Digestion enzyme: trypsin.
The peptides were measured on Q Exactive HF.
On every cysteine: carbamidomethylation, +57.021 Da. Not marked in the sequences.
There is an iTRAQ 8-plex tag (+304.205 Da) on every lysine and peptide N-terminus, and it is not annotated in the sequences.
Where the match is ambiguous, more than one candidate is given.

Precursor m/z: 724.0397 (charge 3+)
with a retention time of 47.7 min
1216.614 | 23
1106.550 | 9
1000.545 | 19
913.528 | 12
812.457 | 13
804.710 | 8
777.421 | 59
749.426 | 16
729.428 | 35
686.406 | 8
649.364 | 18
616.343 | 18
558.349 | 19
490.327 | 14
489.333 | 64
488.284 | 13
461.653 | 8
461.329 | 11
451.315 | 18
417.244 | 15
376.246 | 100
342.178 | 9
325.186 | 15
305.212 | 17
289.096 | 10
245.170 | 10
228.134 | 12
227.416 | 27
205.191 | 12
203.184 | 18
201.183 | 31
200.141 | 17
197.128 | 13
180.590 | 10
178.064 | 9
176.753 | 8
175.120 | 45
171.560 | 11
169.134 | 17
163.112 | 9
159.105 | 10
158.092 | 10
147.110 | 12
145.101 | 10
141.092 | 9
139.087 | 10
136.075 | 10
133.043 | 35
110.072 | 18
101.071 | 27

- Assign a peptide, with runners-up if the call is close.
  ALCQITDSTM(+15.99)LQAIER
Certainty: 99%
Other possibilities: none

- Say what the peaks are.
  y(1) (175.120), y(3) (417.244), y(4) (488.284), y(5) (616.343), y(6) (729.428), b(1) (376.246), b(2) (489.333), b(3) (649.364), b(4) (777.421), y(1)-NH3 (158.092), y(7)-CH4SO (812.457), y(9)-CH4SO (1000.545), y(11)-CH4SO (1216.614), a(4) (749.426), immonium Q (101.071), immonium C(cam) (133.043), cleaved tag (305.212)

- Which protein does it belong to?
  Coatomer subunit gamma (COPG1, A0A452E6C8), residues 127 to 142.